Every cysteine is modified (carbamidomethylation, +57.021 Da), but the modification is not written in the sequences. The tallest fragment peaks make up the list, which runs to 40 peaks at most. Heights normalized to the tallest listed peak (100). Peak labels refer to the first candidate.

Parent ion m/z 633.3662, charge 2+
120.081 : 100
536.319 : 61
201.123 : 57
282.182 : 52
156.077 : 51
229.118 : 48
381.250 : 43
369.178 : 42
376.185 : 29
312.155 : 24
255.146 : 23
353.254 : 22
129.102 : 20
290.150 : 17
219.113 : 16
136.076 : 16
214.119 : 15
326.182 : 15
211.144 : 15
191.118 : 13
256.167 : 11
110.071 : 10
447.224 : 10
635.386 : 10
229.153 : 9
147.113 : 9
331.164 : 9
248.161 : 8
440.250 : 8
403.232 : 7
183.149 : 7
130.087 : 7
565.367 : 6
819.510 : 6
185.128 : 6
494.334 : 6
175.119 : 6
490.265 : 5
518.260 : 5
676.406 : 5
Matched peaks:
- 156.077: y1
- 255.146: y2
- 326.182: y3
- 536.319: y5
- 635.386: y6
- 819.510: y8
- 229.118: b2
- 376.185: b3
- 447.224: b4
- 518.260: b5
- 201.123: a2
- 490.265: a5
- 183.149: internal-PL-CO
- 185.128: internal-AL
- 191.118: internal-FA-CO
- 211.144: internal-PL
- 219.113: internal-FA
- 256.167: internal-AAL
- 282.182: internal-PLA
- 290.150: internal-FAA
- 381.250: internal-ALVP
- 403.232: internal-LFAA
- 110.071: imm. H
- 120.081: imm. F
First choice: DLFAALVPLAVH
How sure: almost certain
Elemental formula: C61H96N14O15
Error: -0.1 ppm
Backbone bonds with an ion: 9 of 11
Measured neutral mass: 1264.718 Da
Residues whose order the peaks leave open: D1-L2, P8-L9

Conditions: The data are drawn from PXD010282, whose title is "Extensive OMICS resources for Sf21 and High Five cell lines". The study covers Spodoptera frugiperda and Trichoplusia ni. Sample details: strain: Sf21; material: cells; extract: tryptic peptides, high pH reversed-phase prefractionated; method: MaxQuant Andromeda peak list, HCD FTMS. Proteins were digested with trypsin. The peak lists were processed by MaxQuant, which moves fragments of known charge to their 1+ m/z.